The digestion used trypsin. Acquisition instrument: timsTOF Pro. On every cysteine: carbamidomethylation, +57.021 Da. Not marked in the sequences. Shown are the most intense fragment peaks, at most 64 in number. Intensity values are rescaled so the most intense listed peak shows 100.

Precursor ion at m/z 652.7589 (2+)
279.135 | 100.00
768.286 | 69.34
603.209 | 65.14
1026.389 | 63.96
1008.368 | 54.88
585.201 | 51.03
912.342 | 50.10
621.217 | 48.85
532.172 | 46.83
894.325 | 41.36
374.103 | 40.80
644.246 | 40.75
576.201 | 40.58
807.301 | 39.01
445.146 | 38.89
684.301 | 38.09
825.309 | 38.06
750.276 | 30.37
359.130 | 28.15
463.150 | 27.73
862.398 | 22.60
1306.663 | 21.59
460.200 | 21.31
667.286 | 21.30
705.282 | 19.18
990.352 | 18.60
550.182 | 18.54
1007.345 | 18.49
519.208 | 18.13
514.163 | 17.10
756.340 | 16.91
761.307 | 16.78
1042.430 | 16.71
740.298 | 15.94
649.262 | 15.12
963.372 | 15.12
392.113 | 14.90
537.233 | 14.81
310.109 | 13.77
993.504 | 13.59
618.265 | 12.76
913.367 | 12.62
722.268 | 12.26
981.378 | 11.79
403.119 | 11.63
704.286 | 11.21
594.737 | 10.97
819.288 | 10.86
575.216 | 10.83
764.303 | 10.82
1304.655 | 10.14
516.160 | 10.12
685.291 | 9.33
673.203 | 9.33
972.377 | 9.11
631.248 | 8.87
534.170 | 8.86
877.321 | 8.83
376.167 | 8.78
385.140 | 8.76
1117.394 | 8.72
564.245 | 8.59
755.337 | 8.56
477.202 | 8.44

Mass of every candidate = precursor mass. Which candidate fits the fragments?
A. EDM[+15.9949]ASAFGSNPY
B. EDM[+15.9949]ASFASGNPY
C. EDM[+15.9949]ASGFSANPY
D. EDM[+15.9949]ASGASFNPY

Answer: A

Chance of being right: 99%
Fragment assignments: 279.135 (y2), 374.103 (b3-H2O), 392.113 (b3), 463.150 (b4), 532.172 (b5-H2O), 537.233 (y5), 550.182 (b5), 603.209 (b6-H2O), 621.217 (b6), 644.246 (parent-NH3(2+)), 684.301 (y6), 704.286 (b7-CH4SO), 740.298 (a7), 750.276 (b7-H2O), 755.337 (y7), 761.307 (b8-CH4SO), 768.286 (b7), 807.301 (b8-H2O), 825.309 (b8), 894.325 (b9-H2O), 912.342 (b9), 1008.368 (b10-H2O), 1026.389 (b10), 1042.430 (y10-H2O)